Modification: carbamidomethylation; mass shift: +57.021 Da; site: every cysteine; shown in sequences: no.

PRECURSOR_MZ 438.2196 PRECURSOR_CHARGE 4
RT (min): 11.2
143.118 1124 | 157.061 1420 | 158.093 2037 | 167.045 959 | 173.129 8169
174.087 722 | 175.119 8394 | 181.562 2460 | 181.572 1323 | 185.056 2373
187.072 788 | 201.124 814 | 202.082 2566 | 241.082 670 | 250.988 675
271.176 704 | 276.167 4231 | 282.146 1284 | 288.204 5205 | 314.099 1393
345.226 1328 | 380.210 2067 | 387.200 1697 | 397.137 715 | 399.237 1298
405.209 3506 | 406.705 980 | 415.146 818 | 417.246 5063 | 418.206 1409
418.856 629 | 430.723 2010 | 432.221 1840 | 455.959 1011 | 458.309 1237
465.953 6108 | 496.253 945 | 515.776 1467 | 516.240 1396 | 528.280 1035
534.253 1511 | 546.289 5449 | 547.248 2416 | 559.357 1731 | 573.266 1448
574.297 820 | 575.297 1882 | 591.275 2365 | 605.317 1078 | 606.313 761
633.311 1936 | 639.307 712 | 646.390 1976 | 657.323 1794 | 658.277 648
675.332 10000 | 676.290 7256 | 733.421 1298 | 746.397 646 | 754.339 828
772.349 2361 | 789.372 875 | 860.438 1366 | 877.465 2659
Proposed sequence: K(ac)TSHHLNK(ac)EGEETR - probable
Elemental formula: C72H116N24O27 | Explained intensity: 27% | Bonds covered: 10 of 13 | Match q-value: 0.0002 | Protein: GTPase-activating protein GYP5 (GYP5, Q12344) | Protein positions: 368-381 | Order taken from the database: K1-H4
Fragment matches:
* 143.12 = a1+
* 158.09 = y1-NH3+
* 175.12 = y1+
* 276.17 = y2+
* 387.20 = b9+++
* 405.21 = y3+
* 430.72 = b7++
* 496.25 = b4+
* 515.78 = b8++
* 516.24 = y4-H2O+
* 534.25 = y4+
* 573.27 = y5-H2O+
* 591.28 = y5+
* 605.32 = a5+
* 633.31 = b5+
* 746.40 = b6+
* 860.44 = b7+

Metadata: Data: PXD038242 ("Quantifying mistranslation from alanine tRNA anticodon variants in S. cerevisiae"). The material is from Saccharomyces cerevisiae. The digesting enzyme was trypsin. Mass spectrometer Orbitrap Eclipse, fragmentation HCD.